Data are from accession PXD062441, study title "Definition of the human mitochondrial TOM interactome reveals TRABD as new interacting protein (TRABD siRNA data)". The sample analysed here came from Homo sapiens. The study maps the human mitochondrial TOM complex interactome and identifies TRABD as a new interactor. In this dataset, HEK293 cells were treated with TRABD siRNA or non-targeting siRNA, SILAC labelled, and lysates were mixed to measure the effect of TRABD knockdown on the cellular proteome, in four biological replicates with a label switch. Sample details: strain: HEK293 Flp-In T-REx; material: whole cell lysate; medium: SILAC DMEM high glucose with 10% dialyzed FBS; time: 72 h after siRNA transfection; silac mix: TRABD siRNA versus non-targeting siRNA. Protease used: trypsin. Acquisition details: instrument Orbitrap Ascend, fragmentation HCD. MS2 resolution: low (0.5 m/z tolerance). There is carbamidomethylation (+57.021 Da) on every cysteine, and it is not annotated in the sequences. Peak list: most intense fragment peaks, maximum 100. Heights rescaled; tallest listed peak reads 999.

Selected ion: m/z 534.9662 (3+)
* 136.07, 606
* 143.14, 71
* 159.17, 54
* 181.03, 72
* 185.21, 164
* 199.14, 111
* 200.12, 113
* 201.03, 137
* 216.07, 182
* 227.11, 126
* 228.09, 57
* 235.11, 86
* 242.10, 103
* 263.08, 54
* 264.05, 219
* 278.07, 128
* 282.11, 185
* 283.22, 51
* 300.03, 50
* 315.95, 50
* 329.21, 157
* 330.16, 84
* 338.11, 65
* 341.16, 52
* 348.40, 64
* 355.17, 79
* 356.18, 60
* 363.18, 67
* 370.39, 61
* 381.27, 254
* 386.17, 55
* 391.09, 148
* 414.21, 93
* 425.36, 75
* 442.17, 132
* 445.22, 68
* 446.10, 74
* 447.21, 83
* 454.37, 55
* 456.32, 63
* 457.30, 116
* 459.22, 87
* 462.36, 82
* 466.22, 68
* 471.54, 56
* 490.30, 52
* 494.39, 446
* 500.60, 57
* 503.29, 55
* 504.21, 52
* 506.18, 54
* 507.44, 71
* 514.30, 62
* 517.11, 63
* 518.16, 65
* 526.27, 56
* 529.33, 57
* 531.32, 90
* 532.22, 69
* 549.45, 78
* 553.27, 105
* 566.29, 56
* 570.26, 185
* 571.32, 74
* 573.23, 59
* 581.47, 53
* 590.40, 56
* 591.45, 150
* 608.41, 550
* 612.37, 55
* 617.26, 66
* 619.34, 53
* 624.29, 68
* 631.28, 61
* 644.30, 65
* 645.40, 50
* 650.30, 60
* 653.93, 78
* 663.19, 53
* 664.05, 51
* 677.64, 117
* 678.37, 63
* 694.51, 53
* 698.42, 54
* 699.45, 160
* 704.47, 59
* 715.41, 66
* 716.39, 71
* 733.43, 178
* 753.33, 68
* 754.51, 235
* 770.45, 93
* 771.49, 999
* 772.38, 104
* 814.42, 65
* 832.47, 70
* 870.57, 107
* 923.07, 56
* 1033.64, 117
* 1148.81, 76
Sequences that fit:
- SQLLQYVYNLVPR(+10.01) - 0.99
Error: -2.3 ppm; Bond coverage: 11 of 12; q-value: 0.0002; Source protein: DNA replication licensing factor MCM4 (MCM4, P33991); Organism: Homo sapiens; Measured neutral mass: 1601.877 Da; Order taken from the database: S1-Q2
Labelled peaks: 136.07 Imm-Y, 185.21 y1, 199.14 b2-17, 216.07 b2, 282.11 y2, 329.21 b3, 381.27 y3, 442.17 b4, 494.39 y4, 553.27 b5-17, 570.26 b5, 571.32 b5 isotope, 581.47 y9(2+), 590.40 y5-18, 591.45 y5-17, 608.41 y5, 694.51 y11(2+), 715.41 b6-18, 733.43 b6, 771.49 y6, 772.38 y6 isotope, 814.42 b7-18, 832.47 b7, 870.57 y7, 1033.64 y8